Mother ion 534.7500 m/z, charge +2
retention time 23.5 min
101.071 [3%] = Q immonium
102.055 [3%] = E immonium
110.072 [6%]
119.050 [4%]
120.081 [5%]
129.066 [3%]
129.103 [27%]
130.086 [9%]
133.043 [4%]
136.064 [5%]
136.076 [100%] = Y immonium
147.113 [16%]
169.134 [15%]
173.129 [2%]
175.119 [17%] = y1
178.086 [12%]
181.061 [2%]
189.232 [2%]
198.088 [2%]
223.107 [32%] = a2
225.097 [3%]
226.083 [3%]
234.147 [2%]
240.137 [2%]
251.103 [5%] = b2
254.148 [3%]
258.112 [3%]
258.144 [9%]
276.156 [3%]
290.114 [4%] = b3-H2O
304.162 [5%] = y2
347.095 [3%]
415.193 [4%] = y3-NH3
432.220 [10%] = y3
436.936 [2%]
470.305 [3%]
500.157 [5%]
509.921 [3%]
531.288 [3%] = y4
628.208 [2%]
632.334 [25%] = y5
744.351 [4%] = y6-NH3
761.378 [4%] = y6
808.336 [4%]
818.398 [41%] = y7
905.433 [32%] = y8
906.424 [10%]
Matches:
  YSGETVQER (0.99)
Molecular formula: C44H69N13O18; Theoretical neutral mass: 1067.4884 Da; Precursor mass error: -2.7 ppm; Bond coverage: 8 of 8; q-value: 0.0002; Source protein: Complex I assembly factor TIMMDC1, mitochondrial (TIMMDC1, Q9NPL8); Location: 212-220; Order not fixed by the main ion series: none

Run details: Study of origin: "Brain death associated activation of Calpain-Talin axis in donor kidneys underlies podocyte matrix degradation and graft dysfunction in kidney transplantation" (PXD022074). Sample organism: Homo sapiens. Conditions of this sample: run type: fraction series; material: kidney cortex biopsy, pooled; fraction: gel slice 17. Enzymatic digestion was performed using trypsin. The instrument in this experiment was Q Exactive HF.